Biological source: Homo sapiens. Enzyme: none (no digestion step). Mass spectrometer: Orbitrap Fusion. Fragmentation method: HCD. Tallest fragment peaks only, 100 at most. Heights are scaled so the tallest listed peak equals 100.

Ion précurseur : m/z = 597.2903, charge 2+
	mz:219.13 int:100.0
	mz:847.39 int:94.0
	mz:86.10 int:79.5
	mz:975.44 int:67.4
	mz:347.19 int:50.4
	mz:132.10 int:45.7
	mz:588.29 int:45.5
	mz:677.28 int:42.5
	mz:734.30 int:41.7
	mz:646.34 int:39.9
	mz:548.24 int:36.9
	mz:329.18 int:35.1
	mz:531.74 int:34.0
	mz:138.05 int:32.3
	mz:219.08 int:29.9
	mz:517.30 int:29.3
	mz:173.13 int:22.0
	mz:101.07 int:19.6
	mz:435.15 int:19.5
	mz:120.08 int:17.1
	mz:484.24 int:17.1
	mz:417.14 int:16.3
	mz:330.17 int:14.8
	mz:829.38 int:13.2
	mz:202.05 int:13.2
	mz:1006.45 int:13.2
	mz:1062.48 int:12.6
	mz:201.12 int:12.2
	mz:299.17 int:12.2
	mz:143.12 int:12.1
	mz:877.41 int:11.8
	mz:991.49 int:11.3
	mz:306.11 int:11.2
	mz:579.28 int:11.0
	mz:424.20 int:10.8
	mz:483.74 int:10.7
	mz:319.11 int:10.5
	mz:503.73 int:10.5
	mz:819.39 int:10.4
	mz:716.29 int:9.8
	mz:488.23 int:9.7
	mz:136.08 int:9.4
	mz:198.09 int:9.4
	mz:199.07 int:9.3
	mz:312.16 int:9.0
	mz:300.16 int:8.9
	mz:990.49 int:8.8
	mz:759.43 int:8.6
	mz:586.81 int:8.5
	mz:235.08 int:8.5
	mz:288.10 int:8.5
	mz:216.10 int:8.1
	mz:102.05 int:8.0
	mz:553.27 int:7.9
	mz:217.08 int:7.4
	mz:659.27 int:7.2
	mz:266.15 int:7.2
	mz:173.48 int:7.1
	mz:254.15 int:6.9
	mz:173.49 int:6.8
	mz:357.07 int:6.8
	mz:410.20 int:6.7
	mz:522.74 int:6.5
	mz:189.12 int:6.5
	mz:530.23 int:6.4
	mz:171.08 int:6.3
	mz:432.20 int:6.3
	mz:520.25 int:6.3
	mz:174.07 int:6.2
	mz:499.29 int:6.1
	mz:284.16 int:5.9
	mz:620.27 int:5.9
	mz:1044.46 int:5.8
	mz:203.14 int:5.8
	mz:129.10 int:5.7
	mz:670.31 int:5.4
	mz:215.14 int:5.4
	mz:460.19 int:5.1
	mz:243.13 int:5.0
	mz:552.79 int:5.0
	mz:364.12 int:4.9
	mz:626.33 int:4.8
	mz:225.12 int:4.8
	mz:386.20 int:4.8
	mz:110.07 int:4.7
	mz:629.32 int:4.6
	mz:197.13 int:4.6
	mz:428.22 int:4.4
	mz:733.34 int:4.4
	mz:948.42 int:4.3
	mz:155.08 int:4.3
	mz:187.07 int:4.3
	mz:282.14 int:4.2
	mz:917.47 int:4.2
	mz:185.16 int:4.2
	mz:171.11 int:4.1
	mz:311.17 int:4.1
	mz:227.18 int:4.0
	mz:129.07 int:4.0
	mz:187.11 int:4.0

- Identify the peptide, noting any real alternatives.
  AM[Oxidation]SEIEGIQSL
Est. probability: 0.99

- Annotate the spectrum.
  132.10 y1
219.13 y2
347.19 y3
517.30 y5
646.34 y6
759.43 y7
219.08 b2
306.11 b3
435.15 b4
548.24 b5
677.28 b6
734.30 b7
847.39 b8
975.44 b9
1062.48 b10
201.12 y2-H2O
329.18 y3-H2O
330.17 y3-NH3
499.29 y5-H2O
629.32 y6-NH3
155.08 b2-CH4SO
288.10 b3-H2O
417.14 b4-H2O
484.24 b5-CH4SO
530.23 b5-H2O
659.27 b6-H2O
670.31 b7-CH4SO
716.29 b7-H2O
829.38 b8-H2O
1044.46 b10-H2O
520.25 a5
819.39 a8
588.29 prec-H2O++
143.12 int(GI-CO)
171.11 int(GI)
187.07 int(EG)
198.09 int(QS-H2O)
199.07 int(SE-H2O)
215.14 int(EI-CO)
216.10 int(QS)
217.08 int(SE)
225.12 int(EI-H2O)
235.08 int(M[Oxidation]S)
243.13 int(EI)
282.14 int(IEG-H2O)
299.17 int(GIQ)
300.16 int(IEG)
364.12 int(M[Oxidation]SE)
386.20 int(GIQS)
428.22 int(EGIQ)
86.10 L/I immonium
101.07 Q immonium
102.05 E immonium

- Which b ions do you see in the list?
  b2, b3, b4, b5, b6, b7, b8, b9 and b10.

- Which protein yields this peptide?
  Rho guanine nucleotide exchange factor 18 (ARHGEF18, Q6ZSZ5), residues 875 to 885.